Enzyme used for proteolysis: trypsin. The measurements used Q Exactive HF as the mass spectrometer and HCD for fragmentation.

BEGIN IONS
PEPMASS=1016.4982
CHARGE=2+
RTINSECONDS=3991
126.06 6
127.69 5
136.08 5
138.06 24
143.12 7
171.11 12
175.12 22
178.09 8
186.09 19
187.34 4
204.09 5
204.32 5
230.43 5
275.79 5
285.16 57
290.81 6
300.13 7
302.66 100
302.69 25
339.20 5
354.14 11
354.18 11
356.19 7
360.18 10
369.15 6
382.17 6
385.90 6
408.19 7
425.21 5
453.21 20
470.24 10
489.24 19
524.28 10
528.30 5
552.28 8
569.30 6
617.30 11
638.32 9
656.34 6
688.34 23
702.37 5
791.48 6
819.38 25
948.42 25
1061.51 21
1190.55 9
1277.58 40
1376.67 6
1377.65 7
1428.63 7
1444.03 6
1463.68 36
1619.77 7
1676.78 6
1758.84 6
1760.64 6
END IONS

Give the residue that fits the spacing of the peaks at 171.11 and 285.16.
That is a gap of 114.05, so it matches asparagine (N) (residue mass 114.04).

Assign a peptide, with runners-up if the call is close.
1) AVNAGGVSVSELEMAQNAER, probability 0.99

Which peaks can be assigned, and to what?
y1 (175.12) | y4 (489.24) | y5 (617.30) | y6 (688.34) | y7 (819.38) | y8 (948.42) | y9 (1061.51) | y10 (1190.55) | y11 (1277.58) | y13 (1463.68) | y15 (1619.77) | y16 (1676.78) | b2 (171.11) | b3 (285.16) | b4 (356.19) | b6 (470.24) | b7 (569.30) | b8 (656.34) | b6-NH3 (453.21) | b7-NH3 (552.28) | b8-H2O (638.32) | a2 (143.12) | internal NA (186.09) | internal NAGG (300.13)

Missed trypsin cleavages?
No missed cleavages.

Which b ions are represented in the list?
b2, b3, b4, b6, b7 and b8.